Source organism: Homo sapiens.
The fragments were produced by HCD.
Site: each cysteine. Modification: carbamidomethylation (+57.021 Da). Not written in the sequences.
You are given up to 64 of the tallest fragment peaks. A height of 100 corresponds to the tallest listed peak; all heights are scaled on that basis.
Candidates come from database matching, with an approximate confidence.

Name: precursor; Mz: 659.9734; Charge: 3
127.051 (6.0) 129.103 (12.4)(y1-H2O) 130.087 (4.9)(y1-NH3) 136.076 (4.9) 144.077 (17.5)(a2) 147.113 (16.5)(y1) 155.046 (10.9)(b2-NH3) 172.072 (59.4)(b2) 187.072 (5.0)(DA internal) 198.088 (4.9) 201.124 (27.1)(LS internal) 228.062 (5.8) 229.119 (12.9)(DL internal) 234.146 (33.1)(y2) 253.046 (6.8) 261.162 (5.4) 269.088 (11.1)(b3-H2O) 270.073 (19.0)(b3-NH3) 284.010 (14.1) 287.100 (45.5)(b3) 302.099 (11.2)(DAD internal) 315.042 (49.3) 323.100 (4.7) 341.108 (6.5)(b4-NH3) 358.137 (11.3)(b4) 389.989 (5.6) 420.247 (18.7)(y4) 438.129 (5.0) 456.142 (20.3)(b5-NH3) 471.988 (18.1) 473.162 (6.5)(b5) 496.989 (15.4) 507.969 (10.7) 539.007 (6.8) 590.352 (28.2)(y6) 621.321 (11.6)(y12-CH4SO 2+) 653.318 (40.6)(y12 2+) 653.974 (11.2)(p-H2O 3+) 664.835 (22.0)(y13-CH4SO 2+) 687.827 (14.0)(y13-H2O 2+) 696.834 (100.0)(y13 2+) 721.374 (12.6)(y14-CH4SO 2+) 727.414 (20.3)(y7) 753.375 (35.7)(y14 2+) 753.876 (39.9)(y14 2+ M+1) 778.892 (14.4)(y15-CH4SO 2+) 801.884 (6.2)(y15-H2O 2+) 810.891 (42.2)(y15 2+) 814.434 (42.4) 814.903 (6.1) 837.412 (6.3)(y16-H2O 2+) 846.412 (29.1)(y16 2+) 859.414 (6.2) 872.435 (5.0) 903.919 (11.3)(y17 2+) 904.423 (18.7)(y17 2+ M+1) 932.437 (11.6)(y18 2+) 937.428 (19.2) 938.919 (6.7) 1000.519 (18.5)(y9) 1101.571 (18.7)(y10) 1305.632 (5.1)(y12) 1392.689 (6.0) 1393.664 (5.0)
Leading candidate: NGDADLSGM[Oxidation]TWSHGLSVSK (99%)
Calculated mass: 1976.8898 Da
Intensity explained: 77%
Bond coverage: 14 of 18
Source protein: Serpin B4 (SERPINB4, P48594)
Residues: 309-327
Protein's organism: Homo sapiens
Precursor neutral mass: 1976.898 Da